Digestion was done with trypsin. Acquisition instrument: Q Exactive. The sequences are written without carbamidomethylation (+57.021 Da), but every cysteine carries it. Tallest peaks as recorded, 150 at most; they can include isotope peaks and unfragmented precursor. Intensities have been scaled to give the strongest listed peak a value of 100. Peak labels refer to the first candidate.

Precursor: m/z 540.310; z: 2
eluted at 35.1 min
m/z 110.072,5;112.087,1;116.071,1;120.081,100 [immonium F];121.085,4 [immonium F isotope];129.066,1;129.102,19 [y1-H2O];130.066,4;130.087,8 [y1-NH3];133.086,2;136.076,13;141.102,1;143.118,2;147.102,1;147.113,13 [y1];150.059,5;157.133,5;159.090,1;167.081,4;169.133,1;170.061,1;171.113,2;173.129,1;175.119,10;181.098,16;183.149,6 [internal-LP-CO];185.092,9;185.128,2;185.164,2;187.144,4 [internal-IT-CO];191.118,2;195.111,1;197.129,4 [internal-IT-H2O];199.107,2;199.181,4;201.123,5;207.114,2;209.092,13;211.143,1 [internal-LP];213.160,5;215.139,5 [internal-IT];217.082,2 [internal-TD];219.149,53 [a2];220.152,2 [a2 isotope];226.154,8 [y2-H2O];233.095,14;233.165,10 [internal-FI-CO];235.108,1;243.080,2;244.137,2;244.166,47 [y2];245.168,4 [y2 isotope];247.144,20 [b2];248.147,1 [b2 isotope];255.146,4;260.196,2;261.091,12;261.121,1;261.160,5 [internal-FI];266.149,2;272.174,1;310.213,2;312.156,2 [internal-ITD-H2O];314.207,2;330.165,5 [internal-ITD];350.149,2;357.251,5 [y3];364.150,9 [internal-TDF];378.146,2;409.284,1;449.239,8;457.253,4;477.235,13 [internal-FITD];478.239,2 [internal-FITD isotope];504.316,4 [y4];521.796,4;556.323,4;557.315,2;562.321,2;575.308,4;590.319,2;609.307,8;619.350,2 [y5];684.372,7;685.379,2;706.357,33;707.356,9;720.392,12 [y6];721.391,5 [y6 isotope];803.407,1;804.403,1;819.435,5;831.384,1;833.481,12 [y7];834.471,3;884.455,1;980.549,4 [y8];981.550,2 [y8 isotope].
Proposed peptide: VFITDFLPK, 0.99
Modifications: none
Elemental formula: C54H82N10O13
Calculated mass: 1078.6063 Da
Matched intensity: 59%
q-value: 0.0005
Measured neutral mass: 1078.605 Da